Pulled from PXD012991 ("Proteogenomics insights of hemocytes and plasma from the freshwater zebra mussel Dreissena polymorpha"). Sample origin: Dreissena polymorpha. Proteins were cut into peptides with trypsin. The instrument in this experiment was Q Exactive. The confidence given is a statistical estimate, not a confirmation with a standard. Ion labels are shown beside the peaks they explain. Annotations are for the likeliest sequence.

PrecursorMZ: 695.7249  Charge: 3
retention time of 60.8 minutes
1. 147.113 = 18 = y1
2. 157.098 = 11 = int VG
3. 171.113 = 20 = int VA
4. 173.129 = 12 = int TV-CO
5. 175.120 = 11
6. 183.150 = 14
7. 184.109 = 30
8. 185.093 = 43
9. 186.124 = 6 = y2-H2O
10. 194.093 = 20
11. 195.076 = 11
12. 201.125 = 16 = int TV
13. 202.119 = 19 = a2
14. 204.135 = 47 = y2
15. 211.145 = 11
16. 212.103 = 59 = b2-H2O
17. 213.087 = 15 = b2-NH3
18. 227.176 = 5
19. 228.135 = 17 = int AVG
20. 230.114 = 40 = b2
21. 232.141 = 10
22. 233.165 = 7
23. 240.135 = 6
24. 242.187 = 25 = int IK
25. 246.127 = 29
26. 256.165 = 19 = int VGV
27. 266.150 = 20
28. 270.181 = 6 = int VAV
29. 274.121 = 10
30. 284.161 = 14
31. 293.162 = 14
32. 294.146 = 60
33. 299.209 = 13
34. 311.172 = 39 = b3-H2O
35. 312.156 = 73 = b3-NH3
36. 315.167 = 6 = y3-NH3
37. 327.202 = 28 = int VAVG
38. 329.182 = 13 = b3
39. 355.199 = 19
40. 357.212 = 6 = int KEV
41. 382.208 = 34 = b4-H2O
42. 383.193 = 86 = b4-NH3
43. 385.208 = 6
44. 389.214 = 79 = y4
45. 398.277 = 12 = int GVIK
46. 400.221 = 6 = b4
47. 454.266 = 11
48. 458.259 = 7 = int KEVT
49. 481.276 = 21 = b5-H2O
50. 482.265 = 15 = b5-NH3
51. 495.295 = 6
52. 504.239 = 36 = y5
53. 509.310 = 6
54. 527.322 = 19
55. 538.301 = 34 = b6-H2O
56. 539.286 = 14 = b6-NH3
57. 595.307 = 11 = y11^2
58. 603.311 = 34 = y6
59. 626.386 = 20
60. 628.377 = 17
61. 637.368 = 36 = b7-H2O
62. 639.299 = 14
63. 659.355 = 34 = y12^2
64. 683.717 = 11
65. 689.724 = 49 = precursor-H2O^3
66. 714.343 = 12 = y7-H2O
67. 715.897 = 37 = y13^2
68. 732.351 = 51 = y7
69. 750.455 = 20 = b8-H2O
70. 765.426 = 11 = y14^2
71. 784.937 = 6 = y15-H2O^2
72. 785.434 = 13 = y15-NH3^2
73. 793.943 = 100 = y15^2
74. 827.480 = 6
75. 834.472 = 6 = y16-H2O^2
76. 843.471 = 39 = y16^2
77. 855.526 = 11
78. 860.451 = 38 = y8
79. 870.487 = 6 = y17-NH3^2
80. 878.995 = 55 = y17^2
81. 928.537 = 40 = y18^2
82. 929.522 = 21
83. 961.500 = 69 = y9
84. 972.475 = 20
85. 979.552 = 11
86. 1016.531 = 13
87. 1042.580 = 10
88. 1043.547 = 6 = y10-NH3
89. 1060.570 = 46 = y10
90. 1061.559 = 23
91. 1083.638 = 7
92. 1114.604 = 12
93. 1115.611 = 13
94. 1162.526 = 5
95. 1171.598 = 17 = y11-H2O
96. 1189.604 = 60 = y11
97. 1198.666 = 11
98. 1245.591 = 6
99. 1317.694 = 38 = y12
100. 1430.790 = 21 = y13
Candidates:
1. QTVAVGVIKEVTKEVDGQGK (very high)
Modified residues: none
Elemental formula: C90H157N25O31
Theoretical neutral mass: 2084.1477 Da
Matched intensity: 73%
Observed mass: 2084.153 Da
Residues whose order the peaks leave open: Q1-T2, G17-Q18